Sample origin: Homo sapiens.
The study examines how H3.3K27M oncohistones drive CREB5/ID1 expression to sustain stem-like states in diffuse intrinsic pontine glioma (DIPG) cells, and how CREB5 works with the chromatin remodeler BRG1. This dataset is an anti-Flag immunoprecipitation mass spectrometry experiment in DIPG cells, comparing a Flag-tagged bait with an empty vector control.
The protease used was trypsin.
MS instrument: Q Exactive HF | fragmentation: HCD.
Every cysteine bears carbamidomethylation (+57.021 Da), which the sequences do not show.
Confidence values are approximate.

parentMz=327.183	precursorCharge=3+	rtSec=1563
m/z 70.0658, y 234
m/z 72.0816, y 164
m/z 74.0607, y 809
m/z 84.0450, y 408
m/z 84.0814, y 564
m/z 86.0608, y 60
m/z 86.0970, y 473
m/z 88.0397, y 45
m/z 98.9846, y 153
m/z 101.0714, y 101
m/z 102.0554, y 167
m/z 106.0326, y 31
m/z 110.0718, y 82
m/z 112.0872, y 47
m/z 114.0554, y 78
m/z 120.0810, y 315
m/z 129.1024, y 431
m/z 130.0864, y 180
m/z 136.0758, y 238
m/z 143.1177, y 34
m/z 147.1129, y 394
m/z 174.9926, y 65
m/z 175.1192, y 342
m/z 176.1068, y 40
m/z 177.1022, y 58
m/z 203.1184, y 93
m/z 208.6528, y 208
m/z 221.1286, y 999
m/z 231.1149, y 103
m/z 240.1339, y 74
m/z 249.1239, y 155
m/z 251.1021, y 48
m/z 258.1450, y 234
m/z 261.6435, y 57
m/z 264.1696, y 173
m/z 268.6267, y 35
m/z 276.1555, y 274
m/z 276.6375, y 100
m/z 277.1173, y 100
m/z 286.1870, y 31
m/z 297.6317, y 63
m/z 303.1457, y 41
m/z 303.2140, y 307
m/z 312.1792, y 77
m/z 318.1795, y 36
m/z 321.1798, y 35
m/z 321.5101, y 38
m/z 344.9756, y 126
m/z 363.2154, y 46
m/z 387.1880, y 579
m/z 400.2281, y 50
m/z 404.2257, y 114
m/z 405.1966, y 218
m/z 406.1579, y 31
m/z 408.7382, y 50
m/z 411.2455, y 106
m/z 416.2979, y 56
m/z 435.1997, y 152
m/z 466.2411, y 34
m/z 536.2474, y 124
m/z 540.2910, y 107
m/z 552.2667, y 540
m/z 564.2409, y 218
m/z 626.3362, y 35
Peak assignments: immonium E-H2O (84.0450) | immonium K-NH3 (84.0814) | immonium L/I (86.0970) | immonium D (88.0397) | immonium E (102.0554) | immonium R-NH3 (112.0872) | immonium Y (136.0758) | y1 (175.1192) | y3++ (208.6528) | y4-H2O++ (264.1696) | y2-NH3 (286.1870) | b2-NH3 (303.1457) | y2 (303.2140) | precursor-H2O+++ (321.1798) | precursor-NH3+++ (321.5101) | y6-NH3++ (400.2281) | y6++ (408.7382) | y3 (416.2979) | b3 (435.1997) | a4 (536.2474) | b4 (564.2409)
Best candidate: YRDELKR
Estimated probability: 98%
Not ruled out: -
PTMs: none | Protein: DNA replication licensing factor MCM5 (MCM5, P33992) | Position in protein: 55-61 | Neutral mass: 978.527 Da | Residues the ladder does not order: R2-D3